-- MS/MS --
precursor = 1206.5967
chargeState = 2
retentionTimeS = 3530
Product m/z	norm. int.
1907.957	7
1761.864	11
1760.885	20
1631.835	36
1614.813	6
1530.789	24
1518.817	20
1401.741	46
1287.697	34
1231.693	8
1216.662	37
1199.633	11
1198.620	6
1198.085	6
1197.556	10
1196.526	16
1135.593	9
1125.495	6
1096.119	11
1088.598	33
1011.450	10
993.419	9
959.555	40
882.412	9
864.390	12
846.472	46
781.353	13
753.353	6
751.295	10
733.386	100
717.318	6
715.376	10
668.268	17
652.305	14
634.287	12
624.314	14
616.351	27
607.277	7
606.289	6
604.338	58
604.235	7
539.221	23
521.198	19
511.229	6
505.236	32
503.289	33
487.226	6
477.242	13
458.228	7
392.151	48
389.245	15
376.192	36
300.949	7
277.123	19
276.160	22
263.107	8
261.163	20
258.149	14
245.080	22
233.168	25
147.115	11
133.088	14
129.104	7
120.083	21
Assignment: IFDEFETENAQELIETNIEK
ID confidence: 99%
Not ruled out: n/a
PTMs: none
Calculated mass: 2411.1380 Da
Bond coverage: 18 of 19
Protein match: DUF262 domain-containing protein (CNY62_09885, A0A291KHV5)
Location: 76-95
Protein's organism: Brochothrix thermosphacta
Measured neutral mass: 2411.179 Da
Residues whose order the peaks leave open: I1-F2
Labelled peaks: 120.083 = F immonium, 129.104 = y1-H2O, 147.115 = y1, 233.168 = a2, 245.080 = internal DE, 258.149 = y2-H2O, 261.163 = b2, 263.107 = internal FD, 276.160 = y2, 277.123 = internal EF, 376.192 = b3, 389.245 = y3, 392.151 = internal FDE, 458.228 = internal IETN, 477.242 = a4, 487.226 = b4-H2O, 503.289 = y4, 505.236 = b4, 521.198 = internal DEFE, 539.221 = internal FDEF, 604.338 = y5, 624.314 = a5, 652.305 = b5, 715.376 = y6-H2O, 733.386 = y6, 753.353 = a6, 781.353 = b6, 846.472 = y7, 864.390 = b7-H2O, 959.555 = y8, 1011.450 = b8, 1088.598 = y9, 1125.495 = b9, 1196.526 = b10, 1198.085 = precursor-NH3++, 1199.633 = y10-NH3, 1216.662 = y10, 1287.697 = y11, 1401.741 = y12, 1530.789 = y13, 1614.813 = y14-NH3, 1631.835 = y14, 1760.885 = y15, 1907.957 = y16

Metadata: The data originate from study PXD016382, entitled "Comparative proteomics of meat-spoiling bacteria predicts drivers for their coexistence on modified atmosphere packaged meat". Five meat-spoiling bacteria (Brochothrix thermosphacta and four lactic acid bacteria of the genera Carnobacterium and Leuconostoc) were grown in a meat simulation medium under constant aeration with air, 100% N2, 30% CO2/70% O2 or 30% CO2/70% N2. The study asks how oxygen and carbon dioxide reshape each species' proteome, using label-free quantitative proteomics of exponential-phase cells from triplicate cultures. The sample: material: bacterial cells; medium: meat simulation medium; time: exponential growth phase. The peptides result from digestion with trypsin. Instrument: Q Exactive HF-X (fragmentation by HCD).